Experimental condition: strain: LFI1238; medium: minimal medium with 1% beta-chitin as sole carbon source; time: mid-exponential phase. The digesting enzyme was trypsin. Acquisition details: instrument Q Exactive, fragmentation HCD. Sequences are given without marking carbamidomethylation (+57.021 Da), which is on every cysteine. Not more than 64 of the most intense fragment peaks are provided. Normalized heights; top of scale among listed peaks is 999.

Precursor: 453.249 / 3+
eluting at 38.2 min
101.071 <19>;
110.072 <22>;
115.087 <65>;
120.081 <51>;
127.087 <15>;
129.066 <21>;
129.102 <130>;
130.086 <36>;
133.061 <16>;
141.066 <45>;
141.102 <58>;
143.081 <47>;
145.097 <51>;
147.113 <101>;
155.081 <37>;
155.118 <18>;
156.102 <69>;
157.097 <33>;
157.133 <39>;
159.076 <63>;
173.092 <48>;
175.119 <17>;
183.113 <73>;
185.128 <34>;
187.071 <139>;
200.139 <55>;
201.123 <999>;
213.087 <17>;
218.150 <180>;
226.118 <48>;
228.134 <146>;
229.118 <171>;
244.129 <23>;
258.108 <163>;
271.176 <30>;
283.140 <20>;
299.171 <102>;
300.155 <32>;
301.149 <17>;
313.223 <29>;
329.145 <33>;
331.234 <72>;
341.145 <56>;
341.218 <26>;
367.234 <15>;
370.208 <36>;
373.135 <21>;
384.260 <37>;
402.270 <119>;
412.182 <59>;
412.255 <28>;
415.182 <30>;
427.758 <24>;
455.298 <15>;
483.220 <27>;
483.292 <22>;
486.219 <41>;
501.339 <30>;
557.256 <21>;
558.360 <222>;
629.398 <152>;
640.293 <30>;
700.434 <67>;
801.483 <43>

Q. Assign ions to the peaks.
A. 101.071 internal AG-CO, 115.087 internal AA-CO, 129.066 internal AG, 129.102 y1-H2O, 130.086 y1-NH3, 143.081 internal AA, 145.097 internal AT-CO, 147.113 y1, 155.081 internal AT-H2O, 157.097 internal GV, 157.133 internal IA-CO, 159.076 internal AD-CO, 173.092 internal AT, 185.128 internal IA, 187.071 internal AD, 200.139 y2-H2O, 201.123 a2, 218.150 y2, 226.118 internal AAT-H2O, 228.134 internal AGV, 229.118 b2, 244.129 internal AAT, 258.108 internal ADA, 299.171 internal AAGV, 300.155 b3, 301.149 internal TAAG, 313.223 y3-H2O, 329.145 internal ADAA, 331.234 y3, 341.218 internal GVAI, 384.260 y4-H2O, 402.270 y4, 415.182 b4, 427.758 y10-H2O^2, 486.219 b5, 501.339 y5, 557.256 b6, 558.360 y6, 629.398 y7, 640.293 b7-H2O, 700.434 y8, 801.483 y9

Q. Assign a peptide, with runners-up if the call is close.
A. DIADAATAAGVAIAK [99%]

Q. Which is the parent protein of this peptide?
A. Large ribosomal subunit protein bL9 (rplI, B6EMP3), residues 97 to 111.